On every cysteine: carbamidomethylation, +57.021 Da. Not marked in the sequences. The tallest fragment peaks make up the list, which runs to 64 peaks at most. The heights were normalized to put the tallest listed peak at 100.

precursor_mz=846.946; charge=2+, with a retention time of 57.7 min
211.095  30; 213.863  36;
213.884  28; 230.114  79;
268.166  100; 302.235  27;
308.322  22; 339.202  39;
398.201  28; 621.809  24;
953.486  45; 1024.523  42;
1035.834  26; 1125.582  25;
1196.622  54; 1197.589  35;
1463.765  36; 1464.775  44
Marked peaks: 953.486 y8, 1024.523 y9, 1125.582 y10, 1196.622 y11, 1463.765 y14, 230.114 b2, 398.201 b4, 268.166 internal-PAV, 339.202 internal-PAVA, 1464.775 y14 isotope
Proposed peptide: TQPAVATAATAAEK(lac)YK
Confidence: speculative, 35%
Observed mass: 1691.877 Da

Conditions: This sample is of Homo sapiens origin. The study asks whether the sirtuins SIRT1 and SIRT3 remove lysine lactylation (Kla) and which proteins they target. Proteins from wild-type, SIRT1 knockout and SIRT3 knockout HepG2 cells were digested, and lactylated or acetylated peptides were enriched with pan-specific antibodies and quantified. Experimental condition: strain: HepG2; material: cells; health: hepatoblastoma; genotype: wild type; extract: lysine lactylation peptide enrichment (pan anti-Kla). Proteolytic enzyme: trypsin. Instrument: Q Exactive HF; fragmentation: HCD.